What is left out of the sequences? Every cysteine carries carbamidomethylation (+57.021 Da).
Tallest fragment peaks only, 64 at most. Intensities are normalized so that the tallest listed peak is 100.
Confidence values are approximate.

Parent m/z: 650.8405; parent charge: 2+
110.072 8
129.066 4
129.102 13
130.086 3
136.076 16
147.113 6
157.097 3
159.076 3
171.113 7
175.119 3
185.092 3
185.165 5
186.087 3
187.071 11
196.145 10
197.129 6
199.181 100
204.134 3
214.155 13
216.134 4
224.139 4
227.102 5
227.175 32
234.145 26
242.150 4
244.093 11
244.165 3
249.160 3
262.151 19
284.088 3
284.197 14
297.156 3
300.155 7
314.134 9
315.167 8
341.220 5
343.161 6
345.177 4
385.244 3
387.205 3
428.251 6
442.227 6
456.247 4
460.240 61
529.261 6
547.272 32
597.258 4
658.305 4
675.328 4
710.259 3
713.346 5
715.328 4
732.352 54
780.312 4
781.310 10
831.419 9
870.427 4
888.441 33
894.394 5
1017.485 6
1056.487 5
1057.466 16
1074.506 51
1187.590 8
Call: ILGEGVGQSPESK
ID confidence: confident
Monoisotopic mass: 1299.6670 Da; Precursor error: -0.5 ppm; Matched intensity: 75%; Residues whose order the peaks leave open: P10-E11
Fragment matches:
129.102  y1-18
130.086  y1-17
147.113  y1
157.097  internal-GV
159.076  internal-GE-28
171.113  internal-LG
185.092  internal-SP
186.087  internal-GQ
187.071  internal-GE
199.181  a2
216.134  y2-18
227.102  internal-PE
227.175  b2
234.145  y2
244.093  internal-GEG
284.197  b3
300.155  internal-LGE
314.134  internal-SPE
343.161  internal-GEGV
345.177  y3-18
442.227  y4-18
460.240  y4
529.261  y5-18
547.272  y5
658.305  y6-17
675.328  y6
715.328  y7-17
732.352  y7
831.419  y8
870.427  y9-18
888.441  y9
1017.485  y10
1056.487  y11-18
1074.506  y11
1187.590  y12

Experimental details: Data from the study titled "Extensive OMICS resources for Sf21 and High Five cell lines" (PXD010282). Organisms in this study: Spodoptera frugiperda and Trichoplusia ni. The sample: strain: Sf21; material: cells; extract: tryptic peptides, high pH reversed-phase prefractionated; method: MaxQuant Andromeda peak list, HCD FTMS. The peptides come from proteins digested with trypsin. The software merged each recognised isotope cluster into one peak at charge 1.